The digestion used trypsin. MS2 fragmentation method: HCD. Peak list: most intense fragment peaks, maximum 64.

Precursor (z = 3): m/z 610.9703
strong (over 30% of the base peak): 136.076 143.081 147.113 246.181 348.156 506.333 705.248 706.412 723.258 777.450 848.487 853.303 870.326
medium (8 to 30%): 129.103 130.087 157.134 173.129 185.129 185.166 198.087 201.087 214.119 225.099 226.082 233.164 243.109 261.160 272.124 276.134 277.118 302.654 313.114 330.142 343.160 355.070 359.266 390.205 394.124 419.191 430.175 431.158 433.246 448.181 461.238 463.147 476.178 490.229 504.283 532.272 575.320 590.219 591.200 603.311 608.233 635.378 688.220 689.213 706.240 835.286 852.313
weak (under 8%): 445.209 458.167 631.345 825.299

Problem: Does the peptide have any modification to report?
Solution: Nope.

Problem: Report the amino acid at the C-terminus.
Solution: That is lysine (K).

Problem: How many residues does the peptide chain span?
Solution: 16 residues.

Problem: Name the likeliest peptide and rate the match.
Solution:
1. QNSYDDFIAAAEFLVK (almost certain)

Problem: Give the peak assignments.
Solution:
| m/z | ion |
|---|---|
| 147.113 | y(1) |
| 246.181 | y(2) |
| 359.266 | y(3) |
| 506.333 | y(4) |
| 635.378 | y(5) |
| 706.412 | y(6) |
| 777.450 | y(7) |
| 848.487 | y(8) |
| 243.109 | b(2) |
| 330.142 | b(3) |
| 608.233 | b(5) |
| 723.258 | b(6) |
| 870.326 | b(7) |
| 129.103 | y(1)-H2O |
| 130.087 | y(1)-NH3 |
| 225.099 | b(2)-H2O |
| 226.082 | b(2)-NH3 |
| 313.114 | b(3)-NH3 |
| 476.178 | b(4)-NH3 |
| 590.219 | b(5)-H2O |
| 591.200 | b(5)-NH3 |
| 705.248 | b(6)-H2O |
| 852.313 | b(7)-H2O |
| 853.303 | b(7)-NH3 |
| 143.081 | int AA |
| 157.134 | int IA-CO |
| 185.129 | int IA |
| 201.087 | int AE |
| 214.119 | int AAA |
| 233.164 | int FI-CO |
| 261.160 | int FI |
| 272.124 | int AAE |
| 277.118 | int EF |
| 343.160 | int AAAE |
| 348.156 | int AEF |
| 390.205 | int EFL |
| 394.124 | int YDD |
| 419.191 | int AAEF |
| 461.238 | int AEFL |
| 136.076 | imm Y |